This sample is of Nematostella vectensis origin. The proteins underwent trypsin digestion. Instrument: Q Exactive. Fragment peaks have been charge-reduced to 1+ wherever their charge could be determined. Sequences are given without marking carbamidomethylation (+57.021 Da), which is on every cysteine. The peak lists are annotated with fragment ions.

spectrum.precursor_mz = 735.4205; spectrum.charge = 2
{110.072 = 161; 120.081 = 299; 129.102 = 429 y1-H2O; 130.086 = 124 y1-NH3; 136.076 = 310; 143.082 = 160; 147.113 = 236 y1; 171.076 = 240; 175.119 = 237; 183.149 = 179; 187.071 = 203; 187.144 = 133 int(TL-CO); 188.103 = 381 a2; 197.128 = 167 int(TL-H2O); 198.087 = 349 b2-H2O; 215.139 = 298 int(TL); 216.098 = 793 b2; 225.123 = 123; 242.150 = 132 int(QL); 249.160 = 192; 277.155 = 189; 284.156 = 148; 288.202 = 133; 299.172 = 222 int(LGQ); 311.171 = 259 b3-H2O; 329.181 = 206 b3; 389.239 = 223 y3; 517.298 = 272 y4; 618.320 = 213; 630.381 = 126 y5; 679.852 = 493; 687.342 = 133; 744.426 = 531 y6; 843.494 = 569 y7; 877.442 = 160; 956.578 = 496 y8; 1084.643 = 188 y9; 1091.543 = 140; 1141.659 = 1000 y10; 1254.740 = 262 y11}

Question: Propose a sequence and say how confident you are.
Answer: NTLGQLVNIQLEK (almost certain)

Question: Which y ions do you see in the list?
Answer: y1, y3, y4, y5, y6, y7, y8, y9, y10 and y11.

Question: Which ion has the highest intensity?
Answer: Ion y10 is the peak at m/z 1141.659: the last 10 residues (GQLVNIQLEK), charge 1+.

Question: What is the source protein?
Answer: Protein DD3-3 (NEMVEDRAFT_v1g190366, A7SJ97), residues 610 to 622.